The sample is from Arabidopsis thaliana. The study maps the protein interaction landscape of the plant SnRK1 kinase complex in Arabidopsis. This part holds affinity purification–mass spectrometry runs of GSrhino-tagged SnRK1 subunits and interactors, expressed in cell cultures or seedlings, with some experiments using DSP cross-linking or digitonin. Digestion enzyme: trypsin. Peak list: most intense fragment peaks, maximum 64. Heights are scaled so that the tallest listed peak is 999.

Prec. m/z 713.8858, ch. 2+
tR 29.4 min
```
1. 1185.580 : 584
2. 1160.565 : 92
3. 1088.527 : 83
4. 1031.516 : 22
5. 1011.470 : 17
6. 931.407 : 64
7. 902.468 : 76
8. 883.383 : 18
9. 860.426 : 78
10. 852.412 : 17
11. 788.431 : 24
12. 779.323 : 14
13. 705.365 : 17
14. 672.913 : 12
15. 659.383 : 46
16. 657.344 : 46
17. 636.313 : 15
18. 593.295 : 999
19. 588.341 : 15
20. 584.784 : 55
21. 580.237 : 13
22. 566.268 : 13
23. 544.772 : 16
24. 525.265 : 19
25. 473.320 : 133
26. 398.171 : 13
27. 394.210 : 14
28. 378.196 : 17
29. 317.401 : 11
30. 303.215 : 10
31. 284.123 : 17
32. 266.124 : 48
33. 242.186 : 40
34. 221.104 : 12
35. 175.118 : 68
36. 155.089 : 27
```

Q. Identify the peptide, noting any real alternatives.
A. LKPGENEADGLKR (confident, 99%)

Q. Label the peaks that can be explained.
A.
m/z 175.118: y1
m/z 303.215: y2
m/z 473.320: y4
m/z 588.341: y5
m/z 659.383: y6
m/z 788.431: y7
m/z 902.468: y8
m/z 1031.516: y9
m/z 1088.527: y10
m/z 544.772: y10^2
m/z 1185.580: y11
m/z 593.295: y11^2
m/z 657.344: y12^2
m/z 242.186: b2
m/z 1011.470: b10
m/z 584.784: y11-NH3^2
m/z 705.365: precursor-NH3^2
m/z 284.123: int PGE

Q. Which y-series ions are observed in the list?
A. y1, y2, y4, y5, y6, y7, y8, y9, y10, y11 and y12.

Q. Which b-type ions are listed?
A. b2 and b10.

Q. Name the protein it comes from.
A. Pre-mRNA cleavage factor Im 25 kDa subunit 2 (CFIS2, Q8GXS3), residues 81 to 93; it is shared, with other genes numbering 2.